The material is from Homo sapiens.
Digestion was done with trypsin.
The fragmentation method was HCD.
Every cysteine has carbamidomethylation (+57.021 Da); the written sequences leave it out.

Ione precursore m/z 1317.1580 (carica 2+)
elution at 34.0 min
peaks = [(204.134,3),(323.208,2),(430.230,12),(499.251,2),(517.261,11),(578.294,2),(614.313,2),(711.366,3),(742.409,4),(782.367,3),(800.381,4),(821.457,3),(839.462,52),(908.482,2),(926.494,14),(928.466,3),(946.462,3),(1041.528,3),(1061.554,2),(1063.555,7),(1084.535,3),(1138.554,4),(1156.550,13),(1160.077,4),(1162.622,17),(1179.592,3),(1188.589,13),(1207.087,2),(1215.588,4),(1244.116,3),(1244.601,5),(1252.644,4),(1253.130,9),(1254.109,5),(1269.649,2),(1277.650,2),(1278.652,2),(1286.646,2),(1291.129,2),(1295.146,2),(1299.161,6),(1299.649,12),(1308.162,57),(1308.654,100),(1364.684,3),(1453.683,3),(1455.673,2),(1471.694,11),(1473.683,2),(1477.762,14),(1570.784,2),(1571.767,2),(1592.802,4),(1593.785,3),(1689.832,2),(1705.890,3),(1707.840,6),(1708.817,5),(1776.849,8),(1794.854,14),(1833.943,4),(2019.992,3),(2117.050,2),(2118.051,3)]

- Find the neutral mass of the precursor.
  Taking the proton mass 1.00728 off the m/z and then multiplying by 2 gives 2632.301 Da.

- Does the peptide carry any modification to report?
  No modification to report.

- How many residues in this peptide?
  Peptide length = 26 residues.

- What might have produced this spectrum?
  EKGPTTGEGALDLSDVHSPPKSPEGK, probability 0.99

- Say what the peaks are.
  m/z 204.13: y2
m/z 323.21: int. PPK
m/z 430.23: y4
m/z 499.25: y5-H2O
m/z 517.26: y5
m/z 614.31: b6
m/z 742.41: y7
m/z 782.37: b8-H2O
m/z 800.38: b8
m/z 821.46: y8-H2O
m/z 839.46: y8
m/z 908.48: y9-H2O
m/z 926.49: y9
m/z 946.46: b19++
m/z 1041.53: b11
m/z 1063.56: y10
m/z 1138.55: b12-H2O
m/z 1156.55: b12
m/z 1160.08: y23++
m/z 1162.62: y11
m/z 1179.59: y24-H2O++
m/z 1188.59: y24++
m/z 1207.09: b24-NH3++
m/z 1215.59: b24++
m/z 1244.12: b25++
m/z 1252.64: y25++
m/z 1269.65: b13
m/z 1277.65: y12
m/z 1278.65: y12 isotope
m/z 1308.16: parent-H2O++
m/z 1308.65: parent-NH3++
m/z 1364.68: y13
m/z 1453.68: b15-H2O
m/z 1471.69: b15
m/z 1477.76: y14
m/z 1570.78: b16
m/z 1592.80: y15
m/z 1689.83: b17-H2O
m/z 1705.89: y16
m/z 1707.84: b17
m/z 1776.85: b18-H2O
m/z 1794.85: b18
m/z 1833.94: y18
m/z 2019.99: y20
m/z 2117.05: b21
m/z 2118.05: b21 isotope

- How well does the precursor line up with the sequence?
  The theoretical m/z is 1317.1563, which gives an error of +1.3 ppm.